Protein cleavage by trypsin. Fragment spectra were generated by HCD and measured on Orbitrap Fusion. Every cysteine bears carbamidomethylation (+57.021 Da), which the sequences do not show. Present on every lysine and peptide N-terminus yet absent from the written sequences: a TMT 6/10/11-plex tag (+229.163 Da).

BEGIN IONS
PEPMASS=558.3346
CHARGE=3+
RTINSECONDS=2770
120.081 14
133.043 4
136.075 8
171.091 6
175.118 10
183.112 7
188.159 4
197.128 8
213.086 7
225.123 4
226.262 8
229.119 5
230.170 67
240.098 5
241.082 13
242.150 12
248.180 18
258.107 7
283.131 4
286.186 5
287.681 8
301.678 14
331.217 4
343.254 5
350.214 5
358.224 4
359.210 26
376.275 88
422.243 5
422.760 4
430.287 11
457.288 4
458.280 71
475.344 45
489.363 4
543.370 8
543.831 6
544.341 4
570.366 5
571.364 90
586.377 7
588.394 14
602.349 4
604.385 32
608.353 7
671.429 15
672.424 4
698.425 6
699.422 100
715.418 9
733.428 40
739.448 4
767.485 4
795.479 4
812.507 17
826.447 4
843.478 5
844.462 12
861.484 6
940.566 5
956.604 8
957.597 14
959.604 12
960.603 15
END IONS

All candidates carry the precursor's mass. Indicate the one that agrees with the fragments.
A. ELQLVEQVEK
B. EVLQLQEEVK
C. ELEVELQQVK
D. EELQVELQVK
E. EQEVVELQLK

Final answer: B, EVLQLQEEVK. Matched fragment ions of the b and y series: 5 for A, 11 for B, 3 for C, 3 for D and 3 for E.

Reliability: 99%
Peak labels:
  229.119 EV internal
  230.170 cleaved tag
  240.098 QE-H2O internal
  242.150 LQ internal
  258.107 QE internal
  331.217 a1
  359.210 b1
  376.275 y1
  422.243 y5-H2O++
  430.287 a2
  458.280 b2
  475.344 y2
  543.370 a3
  571.364 b3
  586.377 y3-H2O
  604.385 y3
  671.429 a4
  699.422 b4
  715.418 y4-H2O
  733.428 y4
  795.479 b5-NH3
  812.507 b5
  843.478 y5-H2O
  844.462 y5-NH3
  861.484 y5
  940.566 b6